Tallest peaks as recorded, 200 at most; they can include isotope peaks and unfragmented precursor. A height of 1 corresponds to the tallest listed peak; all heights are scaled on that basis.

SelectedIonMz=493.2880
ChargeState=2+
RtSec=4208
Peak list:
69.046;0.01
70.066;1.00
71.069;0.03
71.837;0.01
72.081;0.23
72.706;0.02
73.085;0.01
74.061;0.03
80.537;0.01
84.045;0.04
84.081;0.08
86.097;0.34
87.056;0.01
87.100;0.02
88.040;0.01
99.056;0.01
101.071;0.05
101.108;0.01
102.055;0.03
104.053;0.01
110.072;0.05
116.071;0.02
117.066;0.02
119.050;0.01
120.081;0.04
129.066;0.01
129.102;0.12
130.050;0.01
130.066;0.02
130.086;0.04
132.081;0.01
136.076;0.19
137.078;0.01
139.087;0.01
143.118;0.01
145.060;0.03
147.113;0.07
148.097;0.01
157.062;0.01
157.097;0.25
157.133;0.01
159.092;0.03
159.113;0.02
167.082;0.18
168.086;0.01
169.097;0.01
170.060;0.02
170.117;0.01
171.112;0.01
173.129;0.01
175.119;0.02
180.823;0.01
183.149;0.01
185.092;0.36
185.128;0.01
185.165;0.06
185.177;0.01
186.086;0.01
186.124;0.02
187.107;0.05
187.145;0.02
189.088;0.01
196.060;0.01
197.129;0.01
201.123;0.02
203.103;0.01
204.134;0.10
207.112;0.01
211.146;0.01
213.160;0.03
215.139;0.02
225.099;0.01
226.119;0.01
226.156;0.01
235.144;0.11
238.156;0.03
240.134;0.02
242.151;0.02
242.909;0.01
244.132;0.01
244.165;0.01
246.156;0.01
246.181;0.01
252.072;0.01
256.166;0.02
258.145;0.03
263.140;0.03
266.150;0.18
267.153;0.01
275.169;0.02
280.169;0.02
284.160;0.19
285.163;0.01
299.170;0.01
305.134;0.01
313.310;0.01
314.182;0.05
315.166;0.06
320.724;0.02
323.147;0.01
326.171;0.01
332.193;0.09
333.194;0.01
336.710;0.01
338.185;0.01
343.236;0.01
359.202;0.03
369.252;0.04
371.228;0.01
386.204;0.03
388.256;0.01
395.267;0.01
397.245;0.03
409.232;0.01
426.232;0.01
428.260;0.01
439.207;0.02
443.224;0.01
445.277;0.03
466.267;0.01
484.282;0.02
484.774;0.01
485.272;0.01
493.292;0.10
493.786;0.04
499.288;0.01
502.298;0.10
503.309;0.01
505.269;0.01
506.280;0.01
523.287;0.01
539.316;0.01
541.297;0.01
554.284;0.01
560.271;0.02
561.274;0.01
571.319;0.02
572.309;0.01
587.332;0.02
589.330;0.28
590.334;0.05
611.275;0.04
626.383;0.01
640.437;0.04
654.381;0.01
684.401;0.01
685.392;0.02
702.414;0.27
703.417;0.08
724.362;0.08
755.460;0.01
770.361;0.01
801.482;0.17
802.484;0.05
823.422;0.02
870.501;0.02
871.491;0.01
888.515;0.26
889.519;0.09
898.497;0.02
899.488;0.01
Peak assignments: 147.113 y1 +K | 204.134 y2 +G | 332.193 y3 +Q | 445.277 y4 +L | 502.298 y5 +G | 589.330 y6 +S | 702.414 y7 +L | 801.482 y8 +V | 888.515 y9 +S | 185.092 b2 +PS | 284.160 b3 +V | 397.245 b4 +L | 541.297 b6 +SG | 654.381 b7 +L | 129.102 y1-H2O | 130.086 y1-NH3 | 186.124 y2-H2O | 187.107 y2-NH3 | 314.182 y3-H2O | 315.166 y3-NH3 | 485.272 y5-NH3 | 571.319 y6-H2O | 572.309 y6-NH3 | 684.401 y7-H2O | 685.392 y7-NH3 | 870.501 y9-H2O | 871.491 y9-NH3 | 167.082 b2-H2O | 266.150 b3-H2O | 466.267 b5-H2O | 523.287 b6-H2O | 157.097 a2 | 256.166 a3 | 369.252 a4 | 626.383 a7 | 484.774 prec-NH3++ | 117.066 int(SG-CO) | 143.118 int(GL-CO) | 145.060 int(SG) | 171.112 int(GL) | 173.129 int(LS-CO) | 185.165 int(VL-CO) | 186.086 int(QG) | 201.123 int(LS) | 213.160 int(VL) | 240.134 int(LSG-H2O) | 242.151 int(LQ) | 258.145 int(LSG) | 299.170 int(GLQ) | 371.228 int(LSGL) | 386.204 int(SGLQ) | 70.066 Imm-P | 72.081 Imm-V | 84.045 Imm-Q-NH3 | 84.081 Imm-K-NH3 | 86.097 Imm-L/I | 101.071 Imm-Q | 101.108 Imm-K | 71.069 Imm-P iso1 | 73.085 Imm-V iso1 | 87.100 Imm-L/I iso1 | 168.086 b2-H2O iso1 | 267.153 b3-H2O iso1 | 285.163 b3 iso1 | 333.194 y3 iso1 | 590.334 y6 iso1 | 703.417 y7 iso1 | 802.484 y8 iso1 | 889.519 y9 iso1
First choice: PSVLSGLQGK (confident)
Modifications: none | Intensity explained: 76% | Bonds covered: 9 of 9 | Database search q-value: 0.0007 | Neutral mass: 984.561 Da

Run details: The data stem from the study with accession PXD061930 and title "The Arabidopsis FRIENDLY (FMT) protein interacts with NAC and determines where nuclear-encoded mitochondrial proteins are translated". The sample was taken from Arabidopsis thaliana. The study asks which proteins are near the Arabidopsis FRIENDLY (FMT) protein during translation, using TurboID proximity labelling. Seedlings expressing Turbo-FMT or the Turbo-YFP control were labelled with biotin, with or without prior cycloheximide to block translation. Biotinylated proteins were purified and identified by LC-MS/MS. Recorded for this sample: material: seedlings; time: 8 days growth, 6 h biotin labelling; medium: liquid medium; extract: streptavidin-purified biotinylated proteins, on-bead trypsin digest. Enzyme used for proteolysis: trypsin. The instrument was Q Exactive Plus.